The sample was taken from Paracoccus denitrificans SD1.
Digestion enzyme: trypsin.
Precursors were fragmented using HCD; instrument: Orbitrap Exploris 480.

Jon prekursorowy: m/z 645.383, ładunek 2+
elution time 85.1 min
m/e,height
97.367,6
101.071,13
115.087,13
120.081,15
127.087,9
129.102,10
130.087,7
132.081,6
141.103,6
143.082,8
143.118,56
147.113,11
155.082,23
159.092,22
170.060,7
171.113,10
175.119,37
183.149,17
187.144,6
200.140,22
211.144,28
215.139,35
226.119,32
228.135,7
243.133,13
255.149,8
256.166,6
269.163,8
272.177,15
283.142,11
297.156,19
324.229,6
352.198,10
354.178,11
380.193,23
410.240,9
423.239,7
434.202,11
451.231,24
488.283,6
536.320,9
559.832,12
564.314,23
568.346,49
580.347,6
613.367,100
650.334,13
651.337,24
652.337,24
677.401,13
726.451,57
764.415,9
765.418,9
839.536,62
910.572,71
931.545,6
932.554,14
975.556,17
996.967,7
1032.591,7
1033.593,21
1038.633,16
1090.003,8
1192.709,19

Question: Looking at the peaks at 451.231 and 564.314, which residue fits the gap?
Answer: Here the gap is 113.083, a match for leucine or isoleucine (L/I) with its residue mass of 113.084.

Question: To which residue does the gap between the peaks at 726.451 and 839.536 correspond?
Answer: Observed 113.085, residue mass 113.084, matched to leucine or isoleucine (L/I).

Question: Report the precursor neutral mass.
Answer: 1288.751 Da, obtained as 2 × (m/z − 1.00728).

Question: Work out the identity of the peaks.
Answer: 613.367 = y5, 910.572 = y8, 839.536 = y7, 726.451 = y6, 568.346 = y10²⁺, 175.119 = y1, 226.119 = int PQ, 211.144 = int LP, 451.231 = b5, 155.082 = b2, 564.314 = b6, 380.193 = b4, 1192.709 = y11, 297.156 = int PQA, 183.149 = int LP-CO, 1038.633 = y9, 677.401 = b7, 101.071 = Q immonium, 559.832 = y10-NH3²⁺, 283.142 = int GPQ, 434.202 = b5-NH3, 354.178 = int GPQA, 352.198 = a4, 127.087 = a2, 536.320 = a6, 410.240 = int PQAL, 324.229 = int LLP

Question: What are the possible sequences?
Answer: PGPQALLPILDR, probability 0.99

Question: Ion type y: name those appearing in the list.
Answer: y1, y5, y6, y7, y8, y9, y10 and y11.

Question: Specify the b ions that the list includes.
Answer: b2, b4, b5, b6 and b7.

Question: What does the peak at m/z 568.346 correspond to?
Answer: The peak at m/z 568.346 comes from y10²⁺, that is, the last 10 residues (PQALLPILDR), charge 2+.